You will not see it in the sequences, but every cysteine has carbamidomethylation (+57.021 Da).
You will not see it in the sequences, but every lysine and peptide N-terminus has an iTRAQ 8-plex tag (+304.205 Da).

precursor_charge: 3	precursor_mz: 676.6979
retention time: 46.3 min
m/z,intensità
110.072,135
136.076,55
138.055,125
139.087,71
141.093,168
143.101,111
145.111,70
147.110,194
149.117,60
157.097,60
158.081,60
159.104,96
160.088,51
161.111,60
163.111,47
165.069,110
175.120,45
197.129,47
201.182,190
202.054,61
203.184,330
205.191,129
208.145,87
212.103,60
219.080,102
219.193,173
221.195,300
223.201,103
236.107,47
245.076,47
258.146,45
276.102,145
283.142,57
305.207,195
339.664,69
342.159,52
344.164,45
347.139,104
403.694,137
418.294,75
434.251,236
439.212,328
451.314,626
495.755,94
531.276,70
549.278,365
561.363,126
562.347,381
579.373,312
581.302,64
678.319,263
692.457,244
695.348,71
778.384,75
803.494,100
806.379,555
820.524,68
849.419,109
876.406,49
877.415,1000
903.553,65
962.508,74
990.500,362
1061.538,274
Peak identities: 451.31 is y1 +K | 579.37 is y2 +Q | 692.46 is y3 +L | 820.52 is y4 +Q | 434.25 is b1 +E | 549.28 is b2 +D | 678.32 is b3 +E | 806.38 is b4 +Q | 877.42 is b5 +A | 990.50 is b6 +L | 1061.54 is b7 +A | 561.36 is y2-H2O | 562.35 is y2-NH3 | 803.49 is y4-NH3 | 903.55 is y5-CH4SO | 531.28 is b2-H2O | 778.38 is a4 | 849.42 is a5 | 962.51 is a6 | 219.08 is int. AM(ox) | 245.08 is int. DE | 276.10 is int. M(ox)Q | 347.14 is int. AM(ox)Q
ID: EDEQALAM(ox)QLQK
Confidence: 99%
Other possibilities: none
PTMs: oxidation on M8; Formula: C72[13C]14H146N22[15N]2O29S; Calculated monoisotopic mass: 2027.0819 Da; Mass error: -4.9 ppm; Intensity explained: 57%; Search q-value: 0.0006; Neutral mass: 2027.072 Da; Stretches of unproven order: none

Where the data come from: The sample was obtained from Sus scrofa domesticus. For digestion, trypsin was used. Peptides were fragmented with HCD and the spectra were recorded on Orbitrap Fusion.